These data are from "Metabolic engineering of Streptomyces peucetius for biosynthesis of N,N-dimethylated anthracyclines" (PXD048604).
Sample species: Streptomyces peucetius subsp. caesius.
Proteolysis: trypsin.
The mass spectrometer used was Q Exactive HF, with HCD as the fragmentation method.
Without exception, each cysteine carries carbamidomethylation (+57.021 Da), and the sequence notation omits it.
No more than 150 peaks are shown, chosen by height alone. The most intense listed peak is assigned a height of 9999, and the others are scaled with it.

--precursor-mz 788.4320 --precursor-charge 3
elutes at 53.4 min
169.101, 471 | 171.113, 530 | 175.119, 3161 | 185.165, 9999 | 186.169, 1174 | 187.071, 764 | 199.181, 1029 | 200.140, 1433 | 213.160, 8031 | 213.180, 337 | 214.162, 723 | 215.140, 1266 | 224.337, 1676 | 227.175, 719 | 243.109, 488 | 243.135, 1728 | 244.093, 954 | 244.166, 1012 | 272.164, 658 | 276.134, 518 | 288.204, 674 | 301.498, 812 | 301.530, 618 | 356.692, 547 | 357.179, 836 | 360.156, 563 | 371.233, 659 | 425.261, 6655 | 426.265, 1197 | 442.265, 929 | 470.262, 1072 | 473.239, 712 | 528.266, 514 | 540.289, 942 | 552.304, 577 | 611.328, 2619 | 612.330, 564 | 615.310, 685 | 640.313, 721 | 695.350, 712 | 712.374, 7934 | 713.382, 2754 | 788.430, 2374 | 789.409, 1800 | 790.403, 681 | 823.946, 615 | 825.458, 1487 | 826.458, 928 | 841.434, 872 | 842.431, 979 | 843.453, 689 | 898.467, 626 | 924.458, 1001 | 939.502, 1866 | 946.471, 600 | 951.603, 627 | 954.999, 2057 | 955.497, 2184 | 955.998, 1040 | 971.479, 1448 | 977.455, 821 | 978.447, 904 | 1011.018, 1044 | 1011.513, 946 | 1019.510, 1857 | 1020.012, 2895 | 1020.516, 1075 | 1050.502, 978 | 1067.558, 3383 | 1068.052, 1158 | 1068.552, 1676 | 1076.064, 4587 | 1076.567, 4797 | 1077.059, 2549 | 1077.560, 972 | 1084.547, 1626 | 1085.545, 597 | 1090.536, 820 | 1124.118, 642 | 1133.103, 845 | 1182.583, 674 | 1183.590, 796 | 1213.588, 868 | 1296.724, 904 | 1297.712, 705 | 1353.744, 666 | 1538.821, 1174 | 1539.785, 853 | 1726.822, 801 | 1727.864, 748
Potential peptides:
#1 VLLENLLRTEDGANITADHIR 99%
Share of listed intensity explained: 74%; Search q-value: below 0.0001; Residues whose order the peaks leave open: V1-L2, N5-L6, L7-R8, T9-E10
Matched peaks: 185.165 -> a(2), 213.160 -> b(2), 712.374 -> y(6), 425.261 -> y(3), 1076.567 -> y(19)^2 iso1, 1076.064 -> y(19)^2, 1067.558 -> y(10), 175.119 -> y(1), 1020.012 -> y(18)^2 iso1, 713.382 -> y(6) iso1, 611.328 -> y(5), 1077.059 -> y(19)^2 iso2, 788.430 -> parent^3, 955.497 -> y(17)^2 iso1, 954.999 -> y(17)^2, 939.502 -> y(8), 1019.510 -> y(18)^2, 243.135 -> internal-LE, 825.458 -> y(7), 215.140 -> internal-IT, 426.265 -> y(3) iso1, 186.169 -> a(2) iso1, 1538.821 -> b(14), 1020.516 -> y(18)^2 iso2, 470.262 -> internal-LLEN, 1011.018 -> y(18)-NH3^2, 955.998 -> y(17)^2 iso2, 199.181 -> internal-LL-CO, 1077.560 -> y(19)^2 iso3, 244.093 -> internal-EN, 1011.513 -> y(18)-NH3^2 iso1, 540.289 -> y(4), 826.458 -> y(7) iso1, 1296.724 -> b(11), 841.434 -> y(15)^2, 357.179 -> internal-LEN, 1183.590 -> y(11) iso1, 187.071 -> internal-AD, 214.162 -> b(2) iso1, 227.175 -> internal-LL, 695.350 -> y(6)-NH3, 288.204 -> y(2), 1182.583 -> y(11), 1353.744 -> b(12), 951.603 -> b(8), 552.304 -> b(5)-NH3, 612.330 -> y(5) iso1, 356.692 -> y(6)^2, 243.109 -> internal-GAN